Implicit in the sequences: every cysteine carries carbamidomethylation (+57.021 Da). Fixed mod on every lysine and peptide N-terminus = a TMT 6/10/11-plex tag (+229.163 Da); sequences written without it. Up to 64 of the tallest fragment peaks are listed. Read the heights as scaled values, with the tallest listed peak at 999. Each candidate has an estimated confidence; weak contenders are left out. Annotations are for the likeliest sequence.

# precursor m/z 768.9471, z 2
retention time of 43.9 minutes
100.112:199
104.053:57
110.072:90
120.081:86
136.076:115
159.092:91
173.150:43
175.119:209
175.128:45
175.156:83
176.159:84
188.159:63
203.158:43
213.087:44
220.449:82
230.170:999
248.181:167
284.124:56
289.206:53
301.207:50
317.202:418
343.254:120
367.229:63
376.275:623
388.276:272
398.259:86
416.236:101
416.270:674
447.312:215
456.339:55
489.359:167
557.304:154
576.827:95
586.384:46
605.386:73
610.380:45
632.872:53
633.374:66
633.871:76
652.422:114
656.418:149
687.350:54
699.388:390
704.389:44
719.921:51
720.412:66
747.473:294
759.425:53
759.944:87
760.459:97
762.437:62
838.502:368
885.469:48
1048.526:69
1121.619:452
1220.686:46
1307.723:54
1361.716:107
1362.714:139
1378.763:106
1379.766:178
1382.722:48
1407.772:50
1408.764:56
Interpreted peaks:
- 230.170: intact tag
- 416.270: b2
- 376.275: y1
- 1121.619: y7
- 317.202: b1
- 699.388: b5
- 838.502: y4
- 388.276: a2
- 489.359: y2
- 136.076: imm(Y)
- 652.422: y3
- 159.092: imm(W)
- 759.944: p-H2O++
- 398.259: b2-H2O
- 1048.526: b7
- 284.124: internal PAD
- 289.206: a1
- 885.469: b6
- 1220.686: y8
Rank 1: SVPADWYLK
Reliability: 0.99
Other possibilities: none
Mods: only the fixed ones
Elemental formula: C68[13C]8H115N13[15N]2O18
Calculated monoisotopic mass: 1535.8754 Da
Share of listed intensity explained: 55%
Bonds covered: 6 of 8
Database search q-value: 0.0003
Observed mass: 1535.880 Da
Cleavage: one end was not made by the enzyme
Stretches of unproven order: P3-D5

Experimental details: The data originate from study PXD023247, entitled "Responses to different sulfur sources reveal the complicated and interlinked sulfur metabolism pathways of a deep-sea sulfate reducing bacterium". Source organism: Oceanidesulfovibrio marinus. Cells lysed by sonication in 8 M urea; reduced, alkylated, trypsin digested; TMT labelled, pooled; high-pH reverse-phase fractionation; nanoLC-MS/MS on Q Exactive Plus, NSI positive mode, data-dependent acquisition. The sample: run type: fraction series; strain: CS1; material: cells. The proteins were cleaved with trypsin. Measured on Q Exactive Plus (HCD).